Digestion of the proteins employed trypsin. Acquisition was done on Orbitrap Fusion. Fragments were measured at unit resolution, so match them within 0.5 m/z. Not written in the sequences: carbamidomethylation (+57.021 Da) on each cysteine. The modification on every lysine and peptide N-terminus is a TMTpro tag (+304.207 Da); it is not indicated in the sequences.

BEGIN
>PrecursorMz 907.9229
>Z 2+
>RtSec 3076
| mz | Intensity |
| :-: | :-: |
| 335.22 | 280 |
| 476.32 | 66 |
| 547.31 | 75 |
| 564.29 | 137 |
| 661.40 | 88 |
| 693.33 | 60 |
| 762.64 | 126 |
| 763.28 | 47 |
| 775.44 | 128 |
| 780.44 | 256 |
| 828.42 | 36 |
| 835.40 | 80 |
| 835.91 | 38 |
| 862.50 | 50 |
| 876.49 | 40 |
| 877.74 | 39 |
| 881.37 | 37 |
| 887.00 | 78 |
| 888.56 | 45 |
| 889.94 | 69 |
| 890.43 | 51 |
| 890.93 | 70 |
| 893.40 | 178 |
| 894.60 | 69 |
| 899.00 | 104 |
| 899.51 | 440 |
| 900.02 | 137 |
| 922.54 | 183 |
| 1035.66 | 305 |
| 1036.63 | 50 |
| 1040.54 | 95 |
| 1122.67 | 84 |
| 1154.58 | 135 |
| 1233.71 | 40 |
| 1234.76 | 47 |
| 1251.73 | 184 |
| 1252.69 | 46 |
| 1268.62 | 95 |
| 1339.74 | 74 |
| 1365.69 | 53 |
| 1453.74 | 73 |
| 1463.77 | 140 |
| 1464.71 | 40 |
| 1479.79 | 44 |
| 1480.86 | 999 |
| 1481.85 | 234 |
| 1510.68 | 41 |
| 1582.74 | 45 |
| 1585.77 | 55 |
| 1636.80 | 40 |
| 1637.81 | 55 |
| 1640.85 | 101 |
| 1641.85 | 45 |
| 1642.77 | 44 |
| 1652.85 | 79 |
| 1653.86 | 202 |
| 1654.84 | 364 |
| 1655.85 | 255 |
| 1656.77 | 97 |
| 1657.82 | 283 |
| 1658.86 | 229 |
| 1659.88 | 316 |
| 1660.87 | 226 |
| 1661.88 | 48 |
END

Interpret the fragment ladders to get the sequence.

The precursor, m/z 907.9229 with charge state 2+, has neutral mass 1813.831 Da.

y-ion series, C-terminus onward, starting at 19.018 (water plus a proton):
y2 335.22: +316.20 = a gap that may be C(+57.02) + R (this step gives no order)
y4 564.29: +229.07 = a gap that may be D + N, or Q + T (this step gives no order)
y5 693.33: +129.04 = E
y6 780.44: +87.11 = S
y7 893.40: +112.96 = L/I
y8 1040.54: +147.14 = F
y9 1154.58: +114.04 = N
y10 1268.62: +114.04 = N
y11 1339.74: +71.12 = A
y12 1453.74: +114.00 = N
Subtract the last y ion from the whole peptide (MH+): 361.10 = G with the terminal +304.21

b-ion ladder, read starting at the N-terminus, from a single proton (1.007):
b2 476.32: +475.31 = a gap that may be G + N, after taking off the terminal +304.21 (this step gives no order)
b4 661.40: +185.08 = a gap that may be A + N, or G + Q (this step gives no order)
b5 775.44: +114.04 = N
b6 922.54: +147.10 = F
b7 1035.66: +113.12 = L/I
b8 1122.67: +87.01 = S
b9 1251.73: +129.06 = E
b10 1365.69: +113.96 = N
b11 1480.86: +115.17 = D
b12 1640.85: +159.99 = C(+57.02)
Step from the last b ion to MH+ less water: 155.98 = R

The assignment is GNANNFLSENDCR, and calculation gives its mass as 1813.834 Da. Caveat: nothing in these steps tells L from I.

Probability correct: 99%
Peak labels:
335.22,y2 +CR
564.29,y4 +ND
693.33,y5 +E
780.44,y6 +S
893.40,y7 +L
1040.54,y8 +F
1154.58,y9 +N
1268.62,y10 +N
1339.74,y11 +A
1453.74,y12 +N
476.32,b2 +GN
661.40,b4 +AN
775.44,b5 +N
922.54,b6 +F
1035.66,b7 +L
1122.67,b8 +S
1251.73,b9 +E
1365.69,b10 +N
1480.86,b11 +D
1640.85,b12 +C
763.28,y6-NH3
876.49,y7-NH3
1233.71,b9-H2O
1234.76,b9-NH3
1463.77,b11-NH3
899.00,parent-H2O++
1036.63,b7 M+1
1252.69,b9 M+1
1464.71,b11-NH3 M+1
1481.85,b11 M+1
1641.85,b12 M+1